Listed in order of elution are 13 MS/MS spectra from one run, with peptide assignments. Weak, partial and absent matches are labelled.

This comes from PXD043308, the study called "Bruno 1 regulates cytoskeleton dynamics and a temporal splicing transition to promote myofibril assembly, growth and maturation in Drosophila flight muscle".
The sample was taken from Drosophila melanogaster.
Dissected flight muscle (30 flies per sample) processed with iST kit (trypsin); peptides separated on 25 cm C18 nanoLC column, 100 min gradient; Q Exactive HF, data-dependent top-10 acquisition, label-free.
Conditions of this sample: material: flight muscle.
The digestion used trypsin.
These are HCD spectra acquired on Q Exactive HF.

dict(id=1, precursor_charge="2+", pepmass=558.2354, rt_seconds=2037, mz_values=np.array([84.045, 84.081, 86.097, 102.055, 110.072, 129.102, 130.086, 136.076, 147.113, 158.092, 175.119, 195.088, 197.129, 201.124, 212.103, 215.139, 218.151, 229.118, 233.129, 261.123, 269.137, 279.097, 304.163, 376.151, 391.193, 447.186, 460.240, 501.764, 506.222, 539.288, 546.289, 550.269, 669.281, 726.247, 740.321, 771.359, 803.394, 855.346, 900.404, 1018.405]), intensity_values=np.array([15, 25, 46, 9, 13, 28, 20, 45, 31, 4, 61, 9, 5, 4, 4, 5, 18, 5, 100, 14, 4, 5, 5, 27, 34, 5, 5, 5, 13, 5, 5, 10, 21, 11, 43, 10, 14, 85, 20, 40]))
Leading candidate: PYDAYDTDR, probability 99%
Chemical formula: C48H66N12O19; Precursor mass error: -0.4 ppm; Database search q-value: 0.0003; Neutral mass: 1114.456 Da
Annotation: Imm-Y 136.076, y1-NH3 158.092, y1 175.119, a2 233.129, b2 261.123, int(YD) 279.097, b3 376.151, y3 391.193, b4 447.186, y4 506.222, y5 669.281, y6 740.321, y7 855.346, y8 1018.405

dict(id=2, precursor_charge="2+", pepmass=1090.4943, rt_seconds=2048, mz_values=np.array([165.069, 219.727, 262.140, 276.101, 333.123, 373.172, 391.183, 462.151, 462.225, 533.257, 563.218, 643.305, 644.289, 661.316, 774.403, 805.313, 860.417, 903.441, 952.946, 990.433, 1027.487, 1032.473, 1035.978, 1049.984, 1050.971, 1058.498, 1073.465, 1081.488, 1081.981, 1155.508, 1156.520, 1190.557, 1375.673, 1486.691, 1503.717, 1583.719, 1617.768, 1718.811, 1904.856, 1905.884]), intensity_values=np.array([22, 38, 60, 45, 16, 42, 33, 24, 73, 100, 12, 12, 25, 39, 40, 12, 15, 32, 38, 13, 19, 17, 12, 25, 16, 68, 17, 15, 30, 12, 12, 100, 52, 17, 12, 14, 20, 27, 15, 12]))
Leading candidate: M(+15.99)QGETNQK(+57.02)TGEELQAAEDK, probability 90%
Chemical formula: C86H142N26O38S; Precursor mass error: +1.9 ppm; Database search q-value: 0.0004; Neutral mass: 2178.974 Da
Annotation: y2 262.140, b2 276.101, b3 333.123, y3-H2O 373.172, y3 391.183, y4 462.225, y5 533.257, b5 563.218, y6-H2O 643.305, y6-NH3 644.289, y6 661.316, y7 774.403, b7 805.313, y8 903.441, y17(2+) 952.946, b8 990.433, b9-CH4SO 1027.487, y9 1032.473, prec-CH4SO(2+) 1058.498, b9-H2O 1073.465, prec-H2O(2+) 1081.488, prec-NH3(2+) 1081.981, y11 1190.557, y12 1375.673, y13-NH3 1486.691, y13 1503.717, y14 1617.768, y15 1718.811

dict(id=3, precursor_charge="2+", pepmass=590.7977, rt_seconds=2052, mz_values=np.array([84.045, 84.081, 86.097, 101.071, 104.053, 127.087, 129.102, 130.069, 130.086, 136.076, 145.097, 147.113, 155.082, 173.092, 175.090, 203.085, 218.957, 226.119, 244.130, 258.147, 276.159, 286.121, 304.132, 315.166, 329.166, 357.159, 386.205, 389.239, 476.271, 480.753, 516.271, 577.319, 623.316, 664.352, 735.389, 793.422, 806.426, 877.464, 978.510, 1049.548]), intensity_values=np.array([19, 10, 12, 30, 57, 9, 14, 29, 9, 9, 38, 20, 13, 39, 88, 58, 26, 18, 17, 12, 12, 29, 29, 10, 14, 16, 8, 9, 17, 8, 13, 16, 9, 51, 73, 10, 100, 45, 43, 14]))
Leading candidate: MATAAASTSLEK, probability 99%
Chemical formula: C48H85N13O19S; Precursor mass error: +0.3 ppm; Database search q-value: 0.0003; Neutral mass: 1179.581 Da; Peptide ends: one end was not made by the enzyme
Annotation: Imm-E-H2O 84.045, Imm-K-NH3 84.081, Imm-L/I 86.097, Imm-M 104.053, y1-H2O 129.102, y1-NH3 130.086, int(AT-CO) 145.097, y1 147.113, int(AT-H2O) 155.082, int(AT) 173.092, a2 175.090, b2 203.085, int(ATA-H2O) 226.119, int(ATA) 244.130, y2-H2O 258.147, y2 276.159, b3-H2O 286.121, b3 304.132, int(ATAA) 315.166, b4-H2O 357.159, y3 389.239, y4 476.271, y10-H2O(2+) 480.753, y11-H2O(2+) 516.271, y5 577.319, y6 664.352, y7 735.389, y8 806.426, y9 877.464, y10 978.510, y11 1049.548

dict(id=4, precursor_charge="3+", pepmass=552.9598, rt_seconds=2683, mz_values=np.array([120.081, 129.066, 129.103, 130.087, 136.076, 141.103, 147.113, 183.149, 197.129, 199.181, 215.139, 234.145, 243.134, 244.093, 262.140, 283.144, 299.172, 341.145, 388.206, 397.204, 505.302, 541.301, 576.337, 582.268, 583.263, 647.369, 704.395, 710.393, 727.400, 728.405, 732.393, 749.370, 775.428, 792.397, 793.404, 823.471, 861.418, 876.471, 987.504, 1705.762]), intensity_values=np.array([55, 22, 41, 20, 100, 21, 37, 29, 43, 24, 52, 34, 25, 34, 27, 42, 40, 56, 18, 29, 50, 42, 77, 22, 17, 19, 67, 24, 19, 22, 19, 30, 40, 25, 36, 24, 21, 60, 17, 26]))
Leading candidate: LGQLEPAGDAGAAGTISK picked at isotope +1, probability 99%
Chemical formula: C70H118N20O26; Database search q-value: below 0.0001; Neutral mass: 1655.858 Da (M+1 peak)
Annotation: y1-H2O 129.103, y1-NH3 130.087, y1 147.113, y2 234.145, int(AGD) 244.093, b3 299.172, int(PAGD) 341.145, y5 505.302, b5 541.301, y6 576.337, y7 647.369, y8 704.395, y9 775.428

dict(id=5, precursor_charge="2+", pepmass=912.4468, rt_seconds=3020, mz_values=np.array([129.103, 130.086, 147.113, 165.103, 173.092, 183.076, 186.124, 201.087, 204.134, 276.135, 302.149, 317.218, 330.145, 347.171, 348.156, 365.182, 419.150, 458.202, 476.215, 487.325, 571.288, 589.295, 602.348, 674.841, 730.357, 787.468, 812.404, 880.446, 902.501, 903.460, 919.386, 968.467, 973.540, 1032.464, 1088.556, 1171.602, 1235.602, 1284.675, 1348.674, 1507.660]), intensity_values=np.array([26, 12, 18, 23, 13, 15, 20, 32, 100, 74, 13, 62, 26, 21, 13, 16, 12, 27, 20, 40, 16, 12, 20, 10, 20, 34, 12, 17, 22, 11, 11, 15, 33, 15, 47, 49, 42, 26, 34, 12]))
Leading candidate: EAFQLM(+15.99)DADK(+57.02)DGIIGK, probability 90%
Chemical formula: C78H126N20O28S; Precursor mass error: +1.1 ppm; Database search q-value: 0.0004; Neutral mass: 1822.879 Da
Annotation: y1-H2O 129.103, y1-NH3 130.086, y1 147.113, a2 173.092, b2-H2O 183.076, y2-H2O 186.124, b2 201.087, y2 204.134, int(FQ) 276.135, y3 317.218, b3-H2O 330.145, int(AFQ) 347.171, b3 348.156, b4-H2O 458.202, b4 476.215, y5 487.325, b5-H2O 571.288, b5 589.295, y6 602.348, y12(2+) 674.841, y13-NH3(2+) 730.357, y7 787.468, y14(2+) 812.404, prec-CH4SO(2+) 880.446, y8 902.501, y9 973.540, y10 1088.556, y11-CH4SO 1171.602, y11 1235.602, y12-CH4SO 1284.675, y12 1348.674, b13 1507.660

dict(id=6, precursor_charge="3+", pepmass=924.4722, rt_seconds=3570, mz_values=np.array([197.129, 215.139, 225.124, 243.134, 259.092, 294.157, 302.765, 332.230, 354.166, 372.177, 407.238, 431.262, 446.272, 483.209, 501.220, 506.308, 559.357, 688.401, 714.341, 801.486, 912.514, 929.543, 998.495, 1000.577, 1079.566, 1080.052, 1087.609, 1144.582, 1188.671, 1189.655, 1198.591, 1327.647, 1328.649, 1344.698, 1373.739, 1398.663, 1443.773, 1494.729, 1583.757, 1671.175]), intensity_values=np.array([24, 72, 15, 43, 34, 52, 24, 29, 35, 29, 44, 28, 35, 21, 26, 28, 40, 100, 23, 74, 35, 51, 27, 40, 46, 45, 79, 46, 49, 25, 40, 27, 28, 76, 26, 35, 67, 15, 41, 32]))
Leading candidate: ELEELGERLEEAGGATSAQIELNK(+57.02)K, probability 70%; alternatively ELEELGERLEEAGGATSAQIELNKK(+57.02), probability 5%
Localization is not certain.
Neutral mass: 2770.395 Da
Annotation under the best match: a2 215.139, b2-H2O 225.124, b2 243.134, int(EE) 259.092, y2 332.230, b3-H2O 354.166, b3 372.177, y3 446.272, b4-H2O 483.209, b4 501.220, y4 559.357, y5 688.401, y6 801.486, y7-NH3 912.514, y7 929.543, y8 1000.577, y20(2+) 1079.566, y9 1087.609, y10 1188.671, b10 1198.591, b11 1327.647, b11 M+1 1328.649, y13 1373.739, b12 1398.663, b14-H2O 1494.729, b15 1583.757

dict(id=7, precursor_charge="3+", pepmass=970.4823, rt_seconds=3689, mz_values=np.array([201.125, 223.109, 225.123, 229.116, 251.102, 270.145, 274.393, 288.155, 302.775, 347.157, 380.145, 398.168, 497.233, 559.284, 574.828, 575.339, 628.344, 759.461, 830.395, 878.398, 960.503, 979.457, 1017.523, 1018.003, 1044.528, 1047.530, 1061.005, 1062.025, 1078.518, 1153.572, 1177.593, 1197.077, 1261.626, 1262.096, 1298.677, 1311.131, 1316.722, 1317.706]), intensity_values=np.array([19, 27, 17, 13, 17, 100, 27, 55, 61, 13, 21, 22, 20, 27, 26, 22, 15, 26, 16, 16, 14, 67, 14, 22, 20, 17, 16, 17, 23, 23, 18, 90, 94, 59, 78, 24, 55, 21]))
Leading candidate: STVVESGQSSEIREEIVVTEESSLEGK picked at isotope +1, probability 90%
Chemical formula: C120H202N32O51; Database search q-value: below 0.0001; Neutral mass: 2908.425 Da (M+1 peak)
Annotation: int(TV) 201.125, int(VE) 229.116, b3-H2O 270.145, b3 288.155, y8 878.398, y9 979.457, y18(2+) 1017.523, y10 1078.518, y21(2+) 1153.572, y11 1177.593, y22(2+) 1197.077, y23(2+) 1261.626, y24(2+) 1311.131

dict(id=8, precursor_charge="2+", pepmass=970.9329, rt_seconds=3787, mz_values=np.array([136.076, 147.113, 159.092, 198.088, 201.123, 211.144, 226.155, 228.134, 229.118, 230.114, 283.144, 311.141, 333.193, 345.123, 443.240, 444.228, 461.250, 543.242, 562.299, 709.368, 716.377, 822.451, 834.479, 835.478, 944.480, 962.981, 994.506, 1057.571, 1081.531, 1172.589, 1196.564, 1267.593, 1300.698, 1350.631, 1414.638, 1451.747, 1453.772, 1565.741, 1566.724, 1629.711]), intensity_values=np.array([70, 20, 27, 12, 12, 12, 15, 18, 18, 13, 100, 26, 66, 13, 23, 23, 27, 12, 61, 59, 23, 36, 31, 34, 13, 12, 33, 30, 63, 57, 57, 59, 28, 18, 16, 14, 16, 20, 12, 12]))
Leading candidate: FYGGTM(+15.99)ADSGDIFTQWK picked at isotope +1, probability 99%
Chemical formula: C88H122N20O28S; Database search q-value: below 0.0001; Neutral mass: 1939.851 Da (M+1 peak)
Annotation: Imm-Y 136.076, y1 147.113, Imm-W 159.092, int(DI-CO) 201.123, int(DI) 229.118, int(TQ) 230.114, a2 283.144, b2 311.141, y2 333.193, y3-H2O 443.240, y3-NH3 444.228, y3 461.250, y4 562.299, y5 709.368, y6 822.451, y8 994.506, y9 1081.531, y10 1196.564, y11 1267.593, y12-CH4SO 1350.631, y12 1414.638, y15 1629.711

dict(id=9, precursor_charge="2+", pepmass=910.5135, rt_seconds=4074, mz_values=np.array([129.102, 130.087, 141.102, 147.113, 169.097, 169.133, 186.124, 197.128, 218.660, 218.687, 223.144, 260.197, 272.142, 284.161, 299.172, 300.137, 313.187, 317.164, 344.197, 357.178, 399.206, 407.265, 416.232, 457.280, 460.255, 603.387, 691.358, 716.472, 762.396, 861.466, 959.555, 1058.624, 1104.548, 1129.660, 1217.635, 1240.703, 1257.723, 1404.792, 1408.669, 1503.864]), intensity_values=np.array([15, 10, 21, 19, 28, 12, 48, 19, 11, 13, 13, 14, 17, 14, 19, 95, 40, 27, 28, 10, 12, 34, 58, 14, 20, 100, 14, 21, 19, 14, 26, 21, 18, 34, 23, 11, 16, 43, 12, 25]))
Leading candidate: MK(+57.02)VFQAVNELPVFLK, probability 60%; alternatively (+57.02)-MKVFQAVNELPVFLK, probability 15%
Localization is not certain.
Neutral mass: 1819.012 Da
Annotation under the best match: y1-H2O 129.102, y1-NH3 130.087, y1 147.113, int(PV-CO) 169.133, int(PV) 197.128, y2 260.197, int(QAV) 299.172, b2-NH3 300.137, b2 317.164, int(PVF) 344.197, int(NEL) 357.178, b3-NH3 399.206, y3 407.265, b3 416.232, int(LPVF) 457.280, y5 603.387, b5 691.358, y6 716.472, b6 762.396, b7 861.466, y8 959.555, y9 1058.624, b9 1104.548, y10 1129.660, b10 1217.635, y11-NH3 1240.703, y11 1257.723, y12 1404.792, y13 1503.864

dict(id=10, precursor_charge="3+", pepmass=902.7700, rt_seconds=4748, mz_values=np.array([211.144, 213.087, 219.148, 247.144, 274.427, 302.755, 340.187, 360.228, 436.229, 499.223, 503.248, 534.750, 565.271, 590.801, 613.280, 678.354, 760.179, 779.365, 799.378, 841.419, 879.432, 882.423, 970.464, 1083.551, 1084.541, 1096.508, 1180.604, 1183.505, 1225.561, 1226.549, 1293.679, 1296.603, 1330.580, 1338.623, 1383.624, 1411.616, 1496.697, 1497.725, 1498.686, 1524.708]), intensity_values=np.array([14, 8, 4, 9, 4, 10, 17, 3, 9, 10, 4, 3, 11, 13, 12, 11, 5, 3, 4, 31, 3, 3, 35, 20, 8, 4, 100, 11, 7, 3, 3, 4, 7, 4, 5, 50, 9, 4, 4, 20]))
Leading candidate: DAPDMIRPDGDVEIPLEYIENFR picked at isotope +2, probability 99%
Chemical formula: C119H182N30O40S; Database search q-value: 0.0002; Neutral mass: 2705.288 Da (M+2 peak)
Annotation: int(IP) 211.144, int(PD) 213.087, int(EIP) 340.187, y3 436.229, int(PLEY) 503.248, b10(2+) 534.750, y4 565.271, y9(2+) 590.801, y5 678.354, b7 799.378, y6 841.419, y7 970.464, y8 1083.551, y9 1180.604, b11 1183.505, y10 1293.679, a13 1383.624, b13 1411.616, a14 1496.697, b14 1524.708

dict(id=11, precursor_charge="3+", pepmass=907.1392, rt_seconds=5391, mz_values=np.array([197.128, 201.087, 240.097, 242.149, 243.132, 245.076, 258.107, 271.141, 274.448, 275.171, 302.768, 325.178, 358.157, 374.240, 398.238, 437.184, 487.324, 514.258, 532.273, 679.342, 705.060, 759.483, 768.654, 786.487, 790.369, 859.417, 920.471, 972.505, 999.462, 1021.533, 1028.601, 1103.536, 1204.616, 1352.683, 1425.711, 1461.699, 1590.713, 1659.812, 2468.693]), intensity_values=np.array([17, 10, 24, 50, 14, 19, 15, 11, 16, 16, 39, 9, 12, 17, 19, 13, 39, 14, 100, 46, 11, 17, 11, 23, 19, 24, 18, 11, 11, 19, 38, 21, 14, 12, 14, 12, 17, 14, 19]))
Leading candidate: IPALYEGDLMNEDEVLEWLLVQK picked at isotope +2, probability 85%
Chemical formula: C124H193N27O39S; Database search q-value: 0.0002; Neutral mass: 2718.396 Da (M+2 peak)
Annotation: y2 275.171, y3 374.240, y4 487.324, y6 786.487, b8 859.417, b9 972.505, y8 1028.601, b10 1103.536, b14 1590.713

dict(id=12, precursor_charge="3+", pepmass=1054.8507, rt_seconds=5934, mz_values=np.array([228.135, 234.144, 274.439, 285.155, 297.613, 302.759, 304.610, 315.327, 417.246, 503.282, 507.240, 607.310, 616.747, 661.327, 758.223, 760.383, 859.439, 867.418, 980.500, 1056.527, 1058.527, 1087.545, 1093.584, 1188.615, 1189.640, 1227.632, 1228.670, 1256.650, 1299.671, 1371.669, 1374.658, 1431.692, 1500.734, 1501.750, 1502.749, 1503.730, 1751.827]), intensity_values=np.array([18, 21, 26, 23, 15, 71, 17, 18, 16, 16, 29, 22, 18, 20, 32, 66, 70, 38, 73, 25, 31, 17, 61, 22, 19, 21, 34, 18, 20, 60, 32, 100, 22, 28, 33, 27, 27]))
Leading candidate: DISTHAELLIYDWTAGGETEVVVEDIER picked at isotope +2, probability 99%
Chemical formula: C139H214N34O50; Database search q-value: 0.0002; Neutral mass: 3161.530 Da (M+2 peak)
Annotation: y3 417.246, y5 661.327, y6 760.383, y7 859.439, b8 867.418, b9 980.500, y9 1087.545, b10 1093.584, y10 1188.615, b11 1256.650, b12 1371.669, y12 1374.658, y13 1431.692, y14 1502.749

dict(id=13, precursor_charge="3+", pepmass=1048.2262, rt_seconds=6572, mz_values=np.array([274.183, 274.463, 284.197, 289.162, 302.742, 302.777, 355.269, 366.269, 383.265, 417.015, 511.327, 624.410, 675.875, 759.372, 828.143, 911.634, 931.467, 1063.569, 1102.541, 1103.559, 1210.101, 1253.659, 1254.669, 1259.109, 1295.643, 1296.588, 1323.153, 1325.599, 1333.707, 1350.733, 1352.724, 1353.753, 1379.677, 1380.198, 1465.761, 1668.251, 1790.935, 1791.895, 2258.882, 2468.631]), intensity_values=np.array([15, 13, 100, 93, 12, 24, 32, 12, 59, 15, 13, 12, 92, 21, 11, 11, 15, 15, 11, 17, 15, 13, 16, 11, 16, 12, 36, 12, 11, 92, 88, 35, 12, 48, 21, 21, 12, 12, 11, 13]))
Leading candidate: IVAVIGAVVDVQFDDNLPPILNALEVDNR with an aluminium ion in place of three protons (+23.958 Da) (unlocalised), probability 40%
Neutral mass: 3141.657 Da
Annotation: b3 284.197, y2 289.162, a4 355.269, b4 383.265, b7 624.410, y12(2+) 675.875, y23(2+) 1295.643, y12-NH3 1333.707, y12 1350.733, y27(2+) 1465.761